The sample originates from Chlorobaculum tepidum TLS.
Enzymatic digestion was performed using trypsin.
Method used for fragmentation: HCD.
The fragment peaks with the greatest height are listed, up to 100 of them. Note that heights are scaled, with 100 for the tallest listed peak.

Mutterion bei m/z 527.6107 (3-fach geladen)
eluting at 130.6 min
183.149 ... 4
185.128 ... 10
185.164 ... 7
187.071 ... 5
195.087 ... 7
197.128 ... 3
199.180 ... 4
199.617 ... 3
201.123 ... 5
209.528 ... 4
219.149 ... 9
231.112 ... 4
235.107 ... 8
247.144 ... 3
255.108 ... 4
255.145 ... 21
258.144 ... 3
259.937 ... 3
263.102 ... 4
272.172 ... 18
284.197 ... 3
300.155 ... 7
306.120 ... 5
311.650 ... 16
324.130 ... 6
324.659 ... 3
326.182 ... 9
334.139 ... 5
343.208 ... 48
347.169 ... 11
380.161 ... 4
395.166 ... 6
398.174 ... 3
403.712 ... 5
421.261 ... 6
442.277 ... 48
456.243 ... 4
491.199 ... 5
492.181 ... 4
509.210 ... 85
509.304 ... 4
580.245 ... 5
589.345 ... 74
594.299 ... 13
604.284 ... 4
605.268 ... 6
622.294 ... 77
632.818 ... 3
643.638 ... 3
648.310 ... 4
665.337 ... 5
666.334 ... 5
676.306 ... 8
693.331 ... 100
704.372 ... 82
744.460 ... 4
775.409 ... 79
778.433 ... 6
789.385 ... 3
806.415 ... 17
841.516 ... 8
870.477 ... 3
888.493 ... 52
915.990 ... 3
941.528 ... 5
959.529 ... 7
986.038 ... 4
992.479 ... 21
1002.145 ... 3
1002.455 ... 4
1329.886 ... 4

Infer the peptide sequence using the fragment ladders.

The 3+ precursor ion, m/z 527.6107, has neutral mass 1579.810 Da.

Starting from water plus a proton (19.018), the y series reads from the C-terminus:
y2 272.172: +253.154 = a gap (could be P + R, in either order)
y3 343.208: +71.036 = A
y4 442.277: +99.069 = V
y5 589.345: +147.068 = F
y6 704.372: +115.027 = D
y7 775.409: +71.037 = A
y8 888.493: +113.084 = L/I
y9 959.529: +71.036 = A
Final y -> MH+: 621.29 = unidentified residues

b ladder as read from the N-terminus, with a proton (1.007) as the base:
b2 195.087: +194.080 = a gap (could be G + H, in either order)
b3 324.130: +129.043 = E
b4 395.166: +71.036 = A
b5 509.210: +114.044 = N
b6 622.294: +113.084 = L/I
b7 693.331: +71.037 = A
b8 806.415: +113.084 = L/I
b 992.479: +186.064 = a gap (could be W, or A + D, or E + G, in either order)

These singly charged ions give only part of the sequence: [gap 194.080]EANLALADFVA[gap 253.154]. L stands for leucine or isoleucine, which have the same mass.

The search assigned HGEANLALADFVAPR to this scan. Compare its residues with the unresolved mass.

HG weighs 194.080, for the gap of 194.080.
PR weighs 253.154, for the gap of 253.154.
Its calculated mass is 1579.811 Da, and the precursor gives 1579.810.

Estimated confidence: very high
Fragment matches: 185.128 -> int. LA | 187.071 -> int. GE | 195.087 -> b2 | 219.149 -> int. FV-CO | 235.107 -> int. DF-CO | 247.144 -> int. FV | 255.108 -> b5++ | 255.145 -> y2-NH3 | 263.102 -> int. DF | 272.172 -> y2 | 300.155 -> int. LAD | 306.120 -> b3-H2O | 311.650 -> b6++ | 324.130 -> b3 | 326.182 -> y3-NH3 | 334.139 -> int. ADF | 343.208 -> y3 | 347.169 -> b7++ | 395.166 -> b4 | 403.712 -> b8++ | 442.277 -> y4 | 491.199 -> b5-H2O | 492.181 -> b5-NH3 | 509.210 -> b5 | 589.345 -> y5 | 594.299 -> a6 | 604.284 -> b6-H2O | 605.268 -> b6-NH3 | 622.294 -> b6 | 665.337 -> a7 | 676.306 -> b7-NH3 | 693.331 -> b7 | 704.372 -> y6 | 775.409 -> y7 | 789.385 -> b8-NH3 | 806.415 -> b8 | 870.477 -> y8-H2O | 888.493 -> y8 | 941.528 -> y9-H2O | 959.529 -> y9 | 992.479 -> b10